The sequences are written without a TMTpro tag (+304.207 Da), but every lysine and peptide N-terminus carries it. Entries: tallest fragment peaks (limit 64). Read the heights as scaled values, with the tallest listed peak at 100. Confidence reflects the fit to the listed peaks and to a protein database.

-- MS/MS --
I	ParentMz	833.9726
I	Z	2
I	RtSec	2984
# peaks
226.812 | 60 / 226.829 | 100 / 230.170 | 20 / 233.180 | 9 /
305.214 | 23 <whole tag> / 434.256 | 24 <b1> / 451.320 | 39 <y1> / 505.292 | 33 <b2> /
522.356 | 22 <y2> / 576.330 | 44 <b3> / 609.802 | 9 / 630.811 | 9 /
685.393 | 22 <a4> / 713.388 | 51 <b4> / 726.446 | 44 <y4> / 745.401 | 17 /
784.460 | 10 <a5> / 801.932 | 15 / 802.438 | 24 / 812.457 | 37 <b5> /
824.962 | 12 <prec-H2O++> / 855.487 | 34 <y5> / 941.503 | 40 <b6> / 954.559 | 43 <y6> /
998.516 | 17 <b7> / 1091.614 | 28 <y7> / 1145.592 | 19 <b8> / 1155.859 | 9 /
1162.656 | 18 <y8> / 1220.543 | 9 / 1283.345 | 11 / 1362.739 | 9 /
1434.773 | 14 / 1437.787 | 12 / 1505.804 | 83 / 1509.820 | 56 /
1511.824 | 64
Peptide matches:
  EAAHVEGFAK, 99%
Modified residues: only the fixed ones
Chemical formula: C63[13C]14H121N15[15N]4O21
Intensity explained: 52%
Backbone bonds with an ion: 9 of 9
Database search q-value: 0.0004
From protein: Proline--tRNA ligase (proS, Q6MIW2)
Position in protein: 80-89
Organism: Bdellovibrio bacteriovorus
Order not shown by the fragments: none

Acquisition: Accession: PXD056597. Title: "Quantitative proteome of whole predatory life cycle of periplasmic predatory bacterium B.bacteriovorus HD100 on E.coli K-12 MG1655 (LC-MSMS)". The sample originates from Bdellovibrio bacteriovorus HD100. Sample details: strain: HD100 and K-12 MG1655; material: cell pellet; genotype: wild type; medium: Ca/HEPES buffer. Cleavage enzyme: trypsin. Acquisition instrument: Orbitrap Fusion Lumos.